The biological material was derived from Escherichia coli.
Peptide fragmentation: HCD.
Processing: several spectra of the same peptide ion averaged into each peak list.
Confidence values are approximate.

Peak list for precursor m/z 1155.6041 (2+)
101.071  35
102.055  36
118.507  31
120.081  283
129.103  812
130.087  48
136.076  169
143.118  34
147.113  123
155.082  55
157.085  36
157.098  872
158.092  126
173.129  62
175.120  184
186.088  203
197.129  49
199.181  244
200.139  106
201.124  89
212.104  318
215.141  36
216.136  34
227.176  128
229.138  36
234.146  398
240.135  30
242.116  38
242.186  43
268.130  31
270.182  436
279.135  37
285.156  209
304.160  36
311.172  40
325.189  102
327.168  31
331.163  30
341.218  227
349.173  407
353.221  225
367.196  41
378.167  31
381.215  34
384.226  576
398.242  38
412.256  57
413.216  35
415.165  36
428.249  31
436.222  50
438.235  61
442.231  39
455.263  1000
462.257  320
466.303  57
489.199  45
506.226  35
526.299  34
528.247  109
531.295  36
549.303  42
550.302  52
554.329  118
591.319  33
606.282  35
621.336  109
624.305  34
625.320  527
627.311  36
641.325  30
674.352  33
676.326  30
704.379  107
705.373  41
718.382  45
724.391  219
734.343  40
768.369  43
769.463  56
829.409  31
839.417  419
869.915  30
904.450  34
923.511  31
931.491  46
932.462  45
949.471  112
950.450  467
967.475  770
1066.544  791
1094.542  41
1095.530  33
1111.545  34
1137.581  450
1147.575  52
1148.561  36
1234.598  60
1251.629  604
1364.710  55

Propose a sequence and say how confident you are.
KSM(+15.99)ADGVKLINAVQDVYLDSK, 0.99

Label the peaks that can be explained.
147.113  y1
234.146  y2
349.173  y3
462.257  y4
625.320  y5
724.391  y6
839.417  y7
967.475  y8
1066.544  y9
1137.581  y10
1251.629  y11
1364.710  y12
216.136  b2
129.103  y1-H2O
130.087  y1-NH3
331.163  y3-H2O
949.471  y8-H2O
950.450  y8-NH3
1234.598  y11-NH3
641.325  b7-CH4SO
157.098  internal GV
158.092  internal NA-CO
186.088  internal NA
199.181  internal LI-CO
227.176  internal LI
242.186  internal KL
285.156  internal NAV
341.218  internal LIN
378.167  internal DVY
398.242  internal INAV
412.256  internal LINA
413.216  internal NAVQ
442.231  internal VQDV
506.226  internal QDVY
101.071  immonium Q
136.076  immonium Y

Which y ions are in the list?
y1, y2, y3, y4, y5, y6, y7, y8, y9, y10, y11 and y12.